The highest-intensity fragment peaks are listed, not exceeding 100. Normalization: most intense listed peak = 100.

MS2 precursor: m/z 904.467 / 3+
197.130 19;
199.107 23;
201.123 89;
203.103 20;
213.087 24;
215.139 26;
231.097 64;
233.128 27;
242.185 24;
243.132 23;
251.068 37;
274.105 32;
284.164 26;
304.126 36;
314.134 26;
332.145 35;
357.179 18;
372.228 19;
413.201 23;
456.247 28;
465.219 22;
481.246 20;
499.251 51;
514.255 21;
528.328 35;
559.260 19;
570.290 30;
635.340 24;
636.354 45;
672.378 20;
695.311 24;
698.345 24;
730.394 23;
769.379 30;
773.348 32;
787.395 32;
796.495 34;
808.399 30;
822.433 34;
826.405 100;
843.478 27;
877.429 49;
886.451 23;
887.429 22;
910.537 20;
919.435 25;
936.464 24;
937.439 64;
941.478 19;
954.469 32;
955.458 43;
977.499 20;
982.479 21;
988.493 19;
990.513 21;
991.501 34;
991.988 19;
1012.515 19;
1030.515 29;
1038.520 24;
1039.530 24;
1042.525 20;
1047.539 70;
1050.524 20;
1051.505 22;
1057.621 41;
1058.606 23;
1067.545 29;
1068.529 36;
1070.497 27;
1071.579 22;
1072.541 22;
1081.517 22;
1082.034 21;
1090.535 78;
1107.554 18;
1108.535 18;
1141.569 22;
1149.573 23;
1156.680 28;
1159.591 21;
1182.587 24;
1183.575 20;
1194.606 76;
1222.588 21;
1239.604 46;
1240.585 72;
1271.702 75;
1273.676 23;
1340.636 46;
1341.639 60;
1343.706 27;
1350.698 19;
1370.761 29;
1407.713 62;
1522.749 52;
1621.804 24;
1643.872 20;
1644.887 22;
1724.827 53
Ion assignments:
- 499.25: y4
- 570.29: y5 +A
- 698.35: y6 +Q
- 769.38: y7 +A
- 826.41: y8 +G
- 954.47: y9 +Q
- 1067.55: y10 +L
- 1182.59: y11 +D
- 1239.60: y12 +G
- 1340.64: y13 +T
- 242.19: b2 +IK
- 796.50: b8
- 910.54: b10 +GG
- 1057.62: b11 +F
- 1156.68: b12 +V
- 1271.70: b13 +D
- 636.35: b13²⁺
- 1370.76: b14 +V
- 1643.87: b17 +TGD
- 822.43: b17²⁺
- 243.13: y2-H2O
- 481.25: y4-H2O
- 808.40: y8-H2O
- 936.46: y9-H2O
- 937.44: y9-NH3
- 1050.52: y10-NH3
- 1222.59: y12-NH3
- 274.11: internal TGD
- 357.18: internal DLQ
- 372.23: internal KVGS
- 1341.64: y13 M+1
- 1644.89: b17 M+1
Assignment: IKVGSPTIGGFVDVTGDLQGAQAHTEL isolated at M+1 - low or IKVGSPTIGGFVDVTGDLQ[Deamidated]GAQAHTEL - very low
Deamidation and a 13C precursor both add about 1 Da.

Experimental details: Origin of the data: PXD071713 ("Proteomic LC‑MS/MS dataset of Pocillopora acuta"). Sample species: Pocillopora acuta. Experimental condition: material: whole larvae (pool of 10); time: planula larva. The sample was digested using trypsin. The spectra come from Q Exactive HF, and fragmentation was by HCD.